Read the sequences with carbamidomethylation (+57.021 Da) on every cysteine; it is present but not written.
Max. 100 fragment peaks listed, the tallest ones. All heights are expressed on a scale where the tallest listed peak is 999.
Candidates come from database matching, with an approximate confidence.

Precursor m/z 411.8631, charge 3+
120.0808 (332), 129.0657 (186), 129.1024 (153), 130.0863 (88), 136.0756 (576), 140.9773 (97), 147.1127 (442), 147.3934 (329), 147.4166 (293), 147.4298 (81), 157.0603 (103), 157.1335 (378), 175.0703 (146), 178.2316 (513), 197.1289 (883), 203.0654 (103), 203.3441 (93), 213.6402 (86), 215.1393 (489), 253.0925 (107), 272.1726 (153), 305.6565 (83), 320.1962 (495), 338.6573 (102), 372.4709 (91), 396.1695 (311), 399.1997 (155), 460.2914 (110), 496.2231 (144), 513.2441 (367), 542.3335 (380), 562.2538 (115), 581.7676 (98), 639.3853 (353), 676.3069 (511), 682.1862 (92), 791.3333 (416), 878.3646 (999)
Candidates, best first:
* EILSDYNHDK (99%)
PTMs: none | Calculated monoisotopic mass: 1232.5673 Da | Source protein: polyribonucleotide nucleotidyltransferase (LOC113504870, A0A7E5WSM3) | Measured neutral mass: 1232.567 Da
Peak labels:
mz,ion
129.1024,y1-H2O
130.0863,y1-NH3
136.0756,immonium Y
147.1127,y1
175.0703,int. SD-CO
203.0654,int. SD
215.1393,a2
253.0925,int. HD
338.6573,y5²⁺
396.1695,y6²⁺
399.1997,y3
496.2231,y8²⁺
513.2441,y4
676.3069,y5
791.3333,y6
878.3646,y7

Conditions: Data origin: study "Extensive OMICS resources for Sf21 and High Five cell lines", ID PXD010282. Species listed for the study: Spodoptera frugiperda and Trichoplusia ni. Recorded for this sample: strain: High Five; material: cells; extract: tryptic peptides, high pH reversed-phase prefractionated; method: MaxQuant Andromeda peak list, HCD FTMS. The sample was digested using trypsin. Note that fragments of known charge are reported as if singly charged.